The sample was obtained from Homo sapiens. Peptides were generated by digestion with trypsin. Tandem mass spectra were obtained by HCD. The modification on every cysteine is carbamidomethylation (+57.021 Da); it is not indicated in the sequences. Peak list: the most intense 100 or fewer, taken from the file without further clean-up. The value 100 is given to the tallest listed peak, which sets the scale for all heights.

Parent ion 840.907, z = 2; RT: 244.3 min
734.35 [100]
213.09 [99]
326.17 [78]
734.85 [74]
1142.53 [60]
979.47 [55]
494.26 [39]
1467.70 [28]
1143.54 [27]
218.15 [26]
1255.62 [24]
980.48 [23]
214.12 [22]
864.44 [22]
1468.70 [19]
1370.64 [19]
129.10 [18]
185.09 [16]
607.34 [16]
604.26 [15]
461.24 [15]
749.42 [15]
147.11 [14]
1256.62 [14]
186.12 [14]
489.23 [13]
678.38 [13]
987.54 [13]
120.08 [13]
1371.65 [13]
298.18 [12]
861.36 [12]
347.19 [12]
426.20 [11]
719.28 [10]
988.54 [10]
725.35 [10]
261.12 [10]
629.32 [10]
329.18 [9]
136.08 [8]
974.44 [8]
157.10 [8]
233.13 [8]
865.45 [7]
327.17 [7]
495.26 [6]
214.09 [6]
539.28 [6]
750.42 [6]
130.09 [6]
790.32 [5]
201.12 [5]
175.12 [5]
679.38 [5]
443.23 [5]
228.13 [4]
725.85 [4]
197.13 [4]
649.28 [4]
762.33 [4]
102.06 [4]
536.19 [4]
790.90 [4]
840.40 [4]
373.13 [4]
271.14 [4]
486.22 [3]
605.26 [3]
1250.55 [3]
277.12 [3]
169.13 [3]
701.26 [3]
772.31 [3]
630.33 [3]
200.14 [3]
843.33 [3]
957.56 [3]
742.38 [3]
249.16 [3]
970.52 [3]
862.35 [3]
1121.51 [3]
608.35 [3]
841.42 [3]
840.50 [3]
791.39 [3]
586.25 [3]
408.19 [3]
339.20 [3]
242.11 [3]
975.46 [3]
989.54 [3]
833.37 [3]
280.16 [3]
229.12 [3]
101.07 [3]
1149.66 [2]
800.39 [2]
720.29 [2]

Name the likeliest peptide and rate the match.
[Carbamyl]-GIPDLYDDAAIFEAK
Probability: 0.99
Other possibilities: n/a

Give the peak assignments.
147.11,y1
218.15,y2
347.19,y3
494.26,y4
607.34,y5
678.38,y6
749.42,y7
864.44,y8
979.47,y9
1142.53,y10
1255.62,y11
1370.64,y12
1467.70,y13
734.35,y13^2
790.90,y14^2
214.12,b2
426.20,b4
539.28,b5
129.10,y1-H2O
130.09,y1-NH3
200.14,y2-H2O
201.12,y2-NH3
329.18,y3-H2O
725.35,y13-H2O^2
408.19,b4-H2O
186.12,a2
185.09,internal-PD-CO
213.09,internal-PD
229.12,internal-DL
277.12,internal-FE
326.17,internal-IPD
373.13,internal-DDAA
461.24,internal-AIFE
489.23,internal-PDLY
604.26,internal-PDLYD
719.28,internal-PDLYDD
102.06,immonium E
120.08,immonium F
136.08,immonium Y
214.09,internal-PD 13C
327.17,internal-IPD 13C
495.26,y4 13C
605.26,internal-PDLYD 13C
608.35,y5 13C
679.38,y6 13C
720.29,internal-PDLYDD 13C
725.85,y13-H2O^2 13C
734.85,y13^2 13C
750.42,y7 13C
791.39,y14^2 13C
865.45,y8 13C
980.48,y9 13C
1143.54,y10 13C
1256.62,y11 13C
1371.65,y12 13C
1468.70,y13 13C